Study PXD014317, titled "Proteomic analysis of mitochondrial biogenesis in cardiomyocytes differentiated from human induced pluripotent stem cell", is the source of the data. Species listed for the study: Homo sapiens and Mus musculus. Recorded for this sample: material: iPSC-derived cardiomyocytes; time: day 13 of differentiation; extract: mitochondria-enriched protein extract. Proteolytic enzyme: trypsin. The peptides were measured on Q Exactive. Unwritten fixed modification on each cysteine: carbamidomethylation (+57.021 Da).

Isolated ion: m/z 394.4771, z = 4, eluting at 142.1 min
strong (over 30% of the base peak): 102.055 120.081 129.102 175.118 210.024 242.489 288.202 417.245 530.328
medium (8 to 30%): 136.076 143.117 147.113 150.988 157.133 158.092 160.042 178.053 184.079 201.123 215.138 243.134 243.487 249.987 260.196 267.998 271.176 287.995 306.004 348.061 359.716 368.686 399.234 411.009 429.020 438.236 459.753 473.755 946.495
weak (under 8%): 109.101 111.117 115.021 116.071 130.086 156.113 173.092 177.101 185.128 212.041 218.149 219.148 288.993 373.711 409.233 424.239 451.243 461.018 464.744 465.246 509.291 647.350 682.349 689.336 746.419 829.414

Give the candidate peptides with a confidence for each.
KGGKEFVEAVLELR - very strong

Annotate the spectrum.
102.055 → Imm-E
120.081 → Imm-F
158.092 → y1-NH3
175.118 → y1
215.138 → internal-LE-CO
243.134 → internal-LE
271.176 → y2-NH3
288.202 → y2
373.711 → b7 2+
399.234 → y3-H2O
417.245 → y3
438.236 → b8 2+
464.744 → b9-H2O 2+
465.246 → b9-H2O 2+ isotope
473.755 → b9 2+
530.328 → y4
647.350 → b6
746.419 → b7
946.495 → b9

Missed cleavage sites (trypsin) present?
2, C-terminal to K1 and K4.

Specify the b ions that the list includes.
b6, b7, b8 and b9.